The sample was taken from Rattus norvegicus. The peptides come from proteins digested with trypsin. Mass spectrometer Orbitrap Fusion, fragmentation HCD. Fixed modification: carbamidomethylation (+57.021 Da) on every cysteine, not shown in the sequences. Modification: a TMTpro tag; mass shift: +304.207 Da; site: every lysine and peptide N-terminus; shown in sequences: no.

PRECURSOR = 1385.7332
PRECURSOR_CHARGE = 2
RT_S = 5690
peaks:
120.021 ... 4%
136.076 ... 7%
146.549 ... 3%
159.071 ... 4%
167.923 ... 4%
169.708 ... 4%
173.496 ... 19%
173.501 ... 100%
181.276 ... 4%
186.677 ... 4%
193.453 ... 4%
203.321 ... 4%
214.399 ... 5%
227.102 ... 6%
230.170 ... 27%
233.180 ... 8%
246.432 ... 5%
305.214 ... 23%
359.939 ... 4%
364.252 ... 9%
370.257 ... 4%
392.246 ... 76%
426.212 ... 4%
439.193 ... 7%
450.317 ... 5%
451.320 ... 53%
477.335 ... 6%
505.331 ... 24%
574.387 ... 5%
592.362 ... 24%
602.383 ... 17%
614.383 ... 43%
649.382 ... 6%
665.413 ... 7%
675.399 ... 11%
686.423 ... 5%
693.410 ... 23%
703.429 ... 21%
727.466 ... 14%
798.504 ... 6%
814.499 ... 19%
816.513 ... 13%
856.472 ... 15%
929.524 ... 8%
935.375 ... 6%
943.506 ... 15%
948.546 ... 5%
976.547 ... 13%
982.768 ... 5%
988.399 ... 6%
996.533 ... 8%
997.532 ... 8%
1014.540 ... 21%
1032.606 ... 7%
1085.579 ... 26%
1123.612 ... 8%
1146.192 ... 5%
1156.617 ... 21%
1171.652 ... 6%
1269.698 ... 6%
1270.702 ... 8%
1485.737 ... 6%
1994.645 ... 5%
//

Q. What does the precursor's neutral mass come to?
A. 2769.452 Da, i.e. (m/z − 1.00728) × 2.

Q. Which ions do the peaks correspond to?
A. y1 +K 451.320 | y2 +Y 614.383 | y3 +L 727.466 | y4 +S 814.499 | y5 +D 929.524 | y7 +LE 1171.652 | b1 +S 392.246 | b2 +L 505.331 | b3 +S 592.362 | b4 +T 693.410 | b5 +Y 856.472 | b6 +S 943.506 | b7 +A 1014.540 | b8 +A 1085.579 | b9 +A 1156.617 | b10 +L 1269.698 | b4-H2O 675.399 | b7-H2O 996.533 | a1 364.252 | a2 477.335 | a4 665.413 | Y immonium 136.076 | cleaved tag 305.214 | b7-H2O iso1 997.532 | b10 iso1 1270.702

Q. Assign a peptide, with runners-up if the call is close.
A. {"SLSTYSAAALQSDLEDSLYK": "99%"}

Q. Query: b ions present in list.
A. b1, b2, b3, b4, b5, b6, b7, b8, b9 and b10.

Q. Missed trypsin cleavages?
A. Missed sites: 0.